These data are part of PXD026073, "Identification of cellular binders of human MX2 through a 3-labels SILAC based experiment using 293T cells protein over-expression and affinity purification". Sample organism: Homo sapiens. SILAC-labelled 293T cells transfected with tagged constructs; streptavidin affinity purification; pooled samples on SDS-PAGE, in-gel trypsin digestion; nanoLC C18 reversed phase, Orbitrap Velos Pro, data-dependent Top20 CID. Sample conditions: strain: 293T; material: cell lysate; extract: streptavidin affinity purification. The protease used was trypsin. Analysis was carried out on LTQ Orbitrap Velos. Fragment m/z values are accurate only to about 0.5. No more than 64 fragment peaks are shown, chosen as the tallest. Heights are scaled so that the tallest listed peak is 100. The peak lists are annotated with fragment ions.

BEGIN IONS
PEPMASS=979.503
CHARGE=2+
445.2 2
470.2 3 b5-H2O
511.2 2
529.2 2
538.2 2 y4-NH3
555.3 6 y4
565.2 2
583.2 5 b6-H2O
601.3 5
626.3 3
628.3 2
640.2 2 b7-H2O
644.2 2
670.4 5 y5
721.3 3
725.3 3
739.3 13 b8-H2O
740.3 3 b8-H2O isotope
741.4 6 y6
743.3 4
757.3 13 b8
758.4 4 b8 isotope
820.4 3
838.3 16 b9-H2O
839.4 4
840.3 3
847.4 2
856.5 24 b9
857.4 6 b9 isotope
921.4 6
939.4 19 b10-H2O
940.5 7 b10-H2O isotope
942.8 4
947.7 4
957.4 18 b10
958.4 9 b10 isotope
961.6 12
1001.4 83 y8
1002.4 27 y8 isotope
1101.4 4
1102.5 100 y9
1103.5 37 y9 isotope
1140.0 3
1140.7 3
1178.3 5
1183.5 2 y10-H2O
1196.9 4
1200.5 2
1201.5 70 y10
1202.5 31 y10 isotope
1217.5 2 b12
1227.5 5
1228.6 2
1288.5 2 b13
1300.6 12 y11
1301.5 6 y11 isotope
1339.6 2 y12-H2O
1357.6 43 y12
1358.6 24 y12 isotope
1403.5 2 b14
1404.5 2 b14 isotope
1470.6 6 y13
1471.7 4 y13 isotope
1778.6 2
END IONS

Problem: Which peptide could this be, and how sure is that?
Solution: {"LDDGSIGVVTPYADQVFR[Label:13C(6)]": "99%"}